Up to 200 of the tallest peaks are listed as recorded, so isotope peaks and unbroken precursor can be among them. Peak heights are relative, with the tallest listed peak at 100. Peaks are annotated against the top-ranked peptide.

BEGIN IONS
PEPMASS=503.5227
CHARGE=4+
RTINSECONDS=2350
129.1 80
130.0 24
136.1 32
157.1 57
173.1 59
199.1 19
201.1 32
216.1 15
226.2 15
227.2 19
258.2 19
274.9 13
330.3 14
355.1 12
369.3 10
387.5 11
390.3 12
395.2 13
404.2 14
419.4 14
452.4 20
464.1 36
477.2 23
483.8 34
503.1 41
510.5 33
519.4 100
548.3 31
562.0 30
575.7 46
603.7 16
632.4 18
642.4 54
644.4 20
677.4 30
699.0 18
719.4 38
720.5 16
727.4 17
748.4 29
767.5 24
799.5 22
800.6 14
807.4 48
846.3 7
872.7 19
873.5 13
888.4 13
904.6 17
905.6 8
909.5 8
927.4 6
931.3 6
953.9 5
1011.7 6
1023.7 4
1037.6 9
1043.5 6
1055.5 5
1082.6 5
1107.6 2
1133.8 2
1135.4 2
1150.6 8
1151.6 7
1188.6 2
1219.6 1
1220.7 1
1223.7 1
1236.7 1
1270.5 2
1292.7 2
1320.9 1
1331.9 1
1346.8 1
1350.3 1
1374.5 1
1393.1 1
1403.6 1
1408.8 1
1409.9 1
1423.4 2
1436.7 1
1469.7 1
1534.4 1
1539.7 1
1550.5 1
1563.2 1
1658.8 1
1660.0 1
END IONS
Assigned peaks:
390.3: y3 +KDK
477.2: y4 +S
548.3: y5 +A
274.9: y5++
677.4: y6 +E
748.4: y7 +A
258.2: b2 +KE
419.4: b7++
483.8: b8++ +E
1037.6: b9 +A
519.4: b9++
1150.6: b10 +L
575.7: b10++
632.4: b11++ +I
129.1: y1-H2O
719.4: b6-NH3
510.5: b9-H2O++
720.5: b6-NH3 M+1
1151.6: b10 M+1
Leading candidate: KELEVHTEALIAEASKDK
Reliability: confident
Could also be: -
Modifications: none | Monoisotopic mass: 2010.0633 Da | Explained intensity: 39% | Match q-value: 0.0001 | Organism: Mus musculus | Neutral mass: 2010.062 Da | Order taken from the database: K1-E2, L3-T7, K16-K18

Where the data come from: Source species: Mus musculus. Proteins were digested with trypsin. Instrument: Orbitrap Fusion, HCD. MS2 resolution: low (0.5 m/z tolerance).